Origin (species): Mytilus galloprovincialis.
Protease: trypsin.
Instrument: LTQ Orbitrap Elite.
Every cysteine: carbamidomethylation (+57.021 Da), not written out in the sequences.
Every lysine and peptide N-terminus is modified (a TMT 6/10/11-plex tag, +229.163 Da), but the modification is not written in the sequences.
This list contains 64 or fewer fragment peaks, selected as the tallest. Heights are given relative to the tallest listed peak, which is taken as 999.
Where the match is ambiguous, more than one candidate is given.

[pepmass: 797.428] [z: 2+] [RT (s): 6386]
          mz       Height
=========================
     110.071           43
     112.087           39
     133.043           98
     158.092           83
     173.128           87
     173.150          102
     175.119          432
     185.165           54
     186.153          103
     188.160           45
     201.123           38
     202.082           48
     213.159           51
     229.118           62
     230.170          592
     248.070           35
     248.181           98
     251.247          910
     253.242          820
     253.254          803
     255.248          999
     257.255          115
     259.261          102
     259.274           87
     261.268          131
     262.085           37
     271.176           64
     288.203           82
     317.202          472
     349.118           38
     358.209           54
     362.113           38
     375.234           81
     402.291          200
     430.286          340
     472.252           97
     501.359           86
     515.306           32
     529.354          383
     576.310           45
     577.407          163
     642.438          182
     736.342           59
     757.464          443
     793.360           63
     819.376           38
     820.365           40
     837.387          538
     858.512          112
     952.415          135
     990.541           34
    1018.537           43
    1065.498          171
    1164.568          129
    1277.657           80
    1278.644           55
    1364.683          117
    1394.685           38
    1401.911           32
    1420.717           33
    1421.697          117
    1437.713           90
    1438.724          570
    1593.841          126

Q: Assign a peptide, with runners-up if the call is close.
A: SLVLDTCSNSLR
Chance of being right: 0.99

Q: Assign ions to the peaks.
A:
230.170  whole tag
837.387  y7
317.202  b1
757.464  b5
175.119  y1
529.354  b3
430.286  b2
402.291  a2
642.438  b4
1065.498  y9
952.415  y8
1164.568  y10
1593.841  prec
858.512  b6
133.043  immonium C(cam)
472.252  y4-NH3
501.359  a3
158.092  y1-NH3
288.203  y2
375.234  y3
1277.657  y11
271.176  y2-NH3
736.342  y6
358.209  y3-NH3
576.310  y5
1018.537  b7
820.365  y7-NH3
112.087  immonium R-NH3
349.118  int. TCS
819.376  y7-H2O
362.113  int. CSN

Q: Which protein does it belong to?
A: G-protein coupled receptors family 3 profile domain-containing protein (MGAL_10B033372, A0A8B6HDD9), residues 113 to 124.

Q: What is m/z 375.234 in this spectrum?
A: The signal at m/z 375.234 is annotated y3: the last 3 residues (SLR), charge 1+.